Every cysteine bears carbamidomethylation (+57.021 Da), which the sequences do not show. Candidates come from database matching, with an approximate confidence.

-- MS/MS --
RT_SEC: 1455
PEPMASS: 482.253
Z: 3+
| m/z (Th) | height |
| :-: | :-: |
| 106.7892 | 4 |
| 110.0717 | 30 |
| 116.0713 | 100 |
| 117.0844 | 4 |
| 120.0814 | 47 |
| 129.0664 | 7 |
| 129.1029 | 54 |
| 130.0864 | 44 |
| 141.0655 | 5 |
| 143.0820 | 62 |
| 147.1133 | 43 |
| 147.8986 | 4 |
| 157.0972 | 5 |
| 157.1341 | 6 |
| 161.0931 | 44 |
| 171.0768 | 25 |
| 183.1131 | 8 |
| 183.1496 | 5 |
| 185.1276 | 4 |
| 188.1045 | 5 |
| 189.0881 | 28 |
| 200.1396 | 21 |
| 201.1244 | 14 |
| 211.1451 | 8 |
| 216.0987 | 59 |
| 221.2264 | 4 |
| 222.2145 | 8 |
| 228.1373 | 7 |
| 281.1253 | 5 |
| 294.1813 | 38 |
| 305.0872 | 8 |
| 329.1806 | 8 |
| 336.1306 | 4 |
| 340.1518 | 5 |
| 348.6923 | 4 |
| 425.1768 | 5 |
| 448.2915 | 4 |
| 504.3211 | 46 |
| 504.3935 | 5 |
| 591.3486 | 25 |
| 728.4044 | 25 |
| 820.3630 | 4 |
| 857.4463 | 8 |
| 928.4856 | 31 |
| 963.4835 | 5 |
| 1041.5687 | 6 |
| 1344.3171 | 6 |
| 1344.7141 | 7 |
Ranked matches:
  STTNIAEHSPLFK | almost certain
Mods: none
Elemental formula: C64H101N17O21
Calculated mass: 1443.7358 Da
Taxon: Sordaria macrospora
Measured neutral mass: 1443.737 Da
Residues whose order the peaks leave open: S1-T2, T3-N4, P10-L11
Peak annotations: 110.0717 (immonium H); 120.0814 (immonium F); 129.1029 (y1-H2O); 130.0864 (y1-NH3); 147.1133 (y1); 157.1341 (int IA-CO); 161.0931 (a2); 171.0768 (b2-H2O); 183.1496 (int PL-CO); 185.1276 (int IA); 188.1045 (int TN-CO); 189.0881 (b2); 211.1451 (int PL); 216.0987 (int TN); 294.1813 (y2); 329.1806 (int TNI); 425.1768 (int AEHS); 504.3211 (y4); 591.3486 (y5); 728.4044 (y6); 857.4463 (y7); 928.4856 (y8); 1041.5687 (y9)

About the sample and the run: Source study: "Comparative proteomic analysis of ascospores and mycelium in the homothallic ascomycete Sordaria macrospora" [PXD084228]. The sample was obtained from Sordaria macrospora. Digestion protease: trypsin. Spectra were recorded on Q Exactive HF using HCD fragmentation.